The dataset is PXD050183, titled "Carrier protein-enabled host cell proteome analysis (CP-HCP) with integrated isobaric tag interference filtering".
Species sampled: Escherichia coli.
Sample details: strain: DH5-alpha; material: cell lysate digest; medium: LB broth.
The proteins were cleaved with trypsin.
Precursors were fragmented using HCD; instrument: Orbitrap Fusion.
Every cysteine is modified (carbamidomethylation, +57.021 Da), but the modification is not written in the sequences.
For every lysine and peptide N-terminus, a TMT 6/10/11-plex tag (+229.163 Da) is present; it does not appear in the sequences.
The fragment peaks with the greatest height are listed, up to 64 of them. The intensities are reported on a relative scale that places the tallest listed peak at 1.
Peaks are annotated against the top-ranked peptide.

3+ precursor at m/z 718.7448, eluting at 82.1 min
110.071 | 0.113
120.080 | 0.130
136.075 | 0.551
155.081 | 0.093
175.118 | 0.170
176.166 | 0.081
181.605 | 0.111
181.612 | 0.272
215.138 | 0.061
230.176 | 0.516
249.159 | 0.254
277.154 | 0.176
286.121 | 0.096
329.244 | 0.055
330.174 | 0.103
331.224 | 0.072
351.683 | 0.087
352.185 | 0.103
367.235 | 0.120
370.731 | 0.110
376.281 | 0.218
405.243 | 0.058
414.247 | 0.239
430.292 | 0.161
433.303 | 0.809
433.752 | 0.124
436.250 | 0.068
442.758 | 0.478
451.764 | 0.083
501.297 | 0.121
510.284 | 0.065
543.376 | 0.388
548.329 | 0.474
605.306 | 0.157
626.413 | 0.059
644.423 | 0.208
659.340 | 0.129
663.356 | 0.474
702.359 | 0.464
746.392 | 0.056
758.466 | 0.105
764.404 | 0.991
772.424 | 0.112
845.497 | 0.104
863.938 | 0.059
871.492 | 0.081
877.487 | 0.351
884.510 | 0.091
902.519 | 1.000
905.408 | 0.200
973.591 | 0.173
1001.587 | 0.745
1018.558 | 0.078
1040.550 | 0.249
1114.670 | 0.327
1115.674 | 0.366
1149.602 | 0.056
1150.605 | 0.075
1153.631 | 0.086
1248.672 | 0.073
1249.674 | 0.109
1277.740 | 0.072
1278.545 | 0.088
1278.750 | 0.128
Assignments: 136.075 immonium Y | 215.138 internal LT | 249.159 internal LY-CO | 277.154 internal LY | 331.224 b1+ | 376.281 y1+ | 430.292 b2+ | 433.303 y2+ | 543.376 b3+ | 548.329 y3+ | 626.413 b4-H2O+ | 644.423 b4+ | 663.356 y4+ | 746.392 y5-H2O+ | 758.466 b5+ | 764.404 y5+ | 845.497 b6+ | 877.487 y6+ | 884.510 b7-H2O+ | 902.519 b7+ | 973.591 a8+ | 1001.587 b8+ | 1040.550 y7+ | 1114.670 b9+ | 1115.674 b9+ M+1 | 1153.631 y8+ | 1277.740 b10+
ID: TVLTNSGVLYITDDGK
Confidence in the match: confident
Next best: nothing close
Modified residues: only the fixed ones | Chemical formula: C90[13C]8H162N20[15N]2O31 | Calculated monoisotopic mass: 2153.1985 Da | Error: +6.5 ppm | Share of listed intensity explained: 62% | Bonds covered: 15 of 15 | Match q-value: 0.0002 | Protein match: Thiol:disulfide interchange protein DsbC (dsbC, P0AEG7) | Species: Escherichia coli | Observed mass: 2153.213 Da | Order not shown by the fragments: none
Probable co-eluting peptide: HYEIVFMVHPDQSEQVPGMIER [z=4] - 175.118 y1+ | 659.340 b3+ | 772.424 b4+ | 871.492 b5+ | 1018.558 b6+ | 1149.602 b7+ | 1248.672 b8+